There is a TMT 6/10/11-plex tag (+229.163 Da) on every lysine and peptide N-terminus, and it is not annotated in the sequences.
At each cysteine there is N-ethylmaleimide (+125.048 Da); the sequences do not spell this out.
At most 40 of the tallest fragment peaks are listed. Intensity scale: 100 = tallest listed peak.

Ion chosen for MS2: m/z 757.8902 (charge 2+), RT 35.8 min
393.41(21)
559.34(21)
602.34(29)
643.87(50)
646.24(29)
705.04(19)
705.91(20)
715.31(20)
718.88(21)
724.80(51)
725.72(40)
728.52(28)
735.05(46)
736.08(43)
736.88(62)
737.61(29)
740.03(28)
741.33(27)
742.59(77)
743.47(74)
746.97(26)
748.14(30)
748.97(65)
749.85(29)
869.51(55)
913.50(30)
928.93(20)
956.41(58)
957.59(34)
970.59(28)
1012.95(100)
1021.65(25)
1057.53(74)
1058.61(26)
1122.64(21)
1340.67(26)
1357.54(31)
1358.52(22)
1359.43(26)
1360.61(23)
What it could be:
1) CSGPGLSPGMVR	0.99
Modified residues: only the fixed ones | Elemental formula: C61[13C]4H108N17[15N]O19S2 | Calculated mass: 1513.7584 Da | Matched intensity: 36% | Backbone bonds with an ion: 6 of 11 | Protein's organism: Mus musculus | Measured neutral mass: 1513.766 Da
Annotated peaks:
y5: 559.34
b3: 602.34
y6: 646.24
a5: 728.52
y7-H2O: 741.33
parent-H2O²⁺: 748.97
b6: 869.51
y9: 913.50
b7: 956.41
b7 isotope: 957.59
y10: 970.59
y11: 1057.53
y11 isotope: 1058.61
b11: 1340.67

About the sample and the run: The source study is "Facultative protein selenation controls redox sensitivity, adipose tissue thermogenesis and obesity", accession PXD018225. The sample was taken from Mus musculus. The peptides result from digestion with trypsin. Instrument and fragmentation method: LTQ Orbitrap Velos, CID. The fragment scans are low resolution (about ±0.5 m/z).